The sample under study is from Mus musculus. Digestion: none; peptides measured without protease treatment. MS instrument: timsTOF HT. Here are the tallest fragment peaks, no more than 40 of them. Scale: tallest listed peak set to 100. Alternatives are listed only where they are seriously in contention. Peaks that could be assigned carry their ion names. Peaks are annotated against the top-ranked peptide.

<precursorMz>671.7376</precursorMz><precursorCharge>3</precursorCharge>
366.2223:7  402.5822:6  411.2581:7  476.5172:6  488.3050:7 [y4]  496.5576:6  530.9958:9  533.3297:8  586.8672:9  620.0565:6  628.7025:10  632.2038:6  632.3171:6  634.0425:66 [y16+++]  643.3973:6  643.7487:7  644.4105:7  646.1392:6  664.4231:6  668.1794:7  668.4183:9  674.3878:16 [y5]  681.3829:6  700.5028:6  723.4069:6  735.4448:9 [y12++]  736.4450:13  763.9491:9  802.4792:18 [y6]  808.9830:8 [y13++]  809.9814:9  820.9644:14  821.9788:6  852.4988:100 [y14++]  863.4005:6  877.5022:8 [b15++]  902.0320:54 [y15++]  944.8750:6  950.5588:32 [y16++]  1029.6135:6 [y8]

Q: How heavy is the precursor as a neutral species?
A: 2012.191 Da, the result of (m/z minus 1.00728) times 3.

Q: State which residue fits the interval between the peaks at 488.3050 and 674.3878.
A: That is a gap of 186.0828, so it matches tryptophan (W) (residue mass 186.0793).

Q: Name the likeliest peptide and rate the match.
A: LPVSFAQLKNLKWLDLK - confident, 99%